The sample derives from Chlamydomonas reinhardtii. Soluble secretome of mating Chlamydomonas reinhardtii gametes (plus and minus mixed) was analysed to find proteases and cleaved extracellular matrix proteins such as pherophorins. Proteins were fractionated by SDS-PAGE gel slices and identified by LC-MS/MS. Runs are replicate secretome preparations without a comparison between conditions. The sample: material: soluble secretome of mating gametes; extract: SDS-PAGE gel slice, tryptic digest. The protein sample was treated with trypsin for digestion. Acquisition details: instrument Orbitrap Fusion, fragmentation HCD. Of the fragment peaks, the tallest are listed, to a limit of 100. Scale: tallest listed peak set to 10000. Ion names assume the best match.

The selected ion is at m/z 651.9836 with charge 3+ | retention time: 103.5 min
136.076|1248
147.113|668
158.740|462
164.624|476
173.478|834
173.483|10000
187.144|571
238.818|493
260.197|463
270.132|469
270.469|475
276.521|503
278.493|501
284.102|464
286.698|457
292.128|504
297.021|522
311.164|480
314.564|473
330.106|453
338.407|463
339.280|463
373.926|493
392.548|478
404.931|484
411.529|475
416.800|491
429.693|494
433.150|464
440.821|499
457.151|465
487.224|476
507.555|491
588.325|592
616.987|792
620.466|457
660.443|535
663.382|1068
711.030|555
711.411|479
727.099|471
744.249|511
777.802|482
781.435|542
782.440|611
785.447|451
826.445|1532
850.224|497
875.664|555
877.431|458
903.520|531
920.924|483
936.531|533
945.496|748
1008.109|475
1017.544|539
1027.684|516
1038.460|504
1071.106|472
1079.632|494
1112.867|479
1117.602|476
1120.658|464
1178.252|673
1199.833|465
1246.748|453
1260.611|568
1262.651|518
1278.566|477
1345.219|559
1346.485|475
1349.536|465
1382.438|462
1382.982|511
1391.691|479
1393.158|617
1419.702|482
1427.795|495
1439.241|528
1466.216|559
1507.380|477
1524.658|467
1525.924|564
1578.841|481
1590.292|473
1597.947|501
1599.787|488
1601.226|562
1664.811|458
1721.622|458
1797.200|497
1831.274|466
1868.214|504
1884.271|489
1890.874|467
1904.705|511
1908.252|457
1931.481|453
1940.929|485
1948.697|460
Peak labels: 147.113 = y1 +K, 260.197 = y2 +L, 663.382 = y5 +QQF, 826.445 = y6 +Y, 284.102 = b2-NH3, 136.076 = Imm-Y
Candidate sequences:
1) WNQPSDDATLYQQFLK (prob. 0.90)
Modified residues: none
Calculated monoisotopic mass: 1952.9268 Da
Matched intensity: 9%
Backbone bonds with an ion: 4 of 15
Organism: Chlamydomonas reinhardtii
Order taken from the database: W1-L10, Q12-F14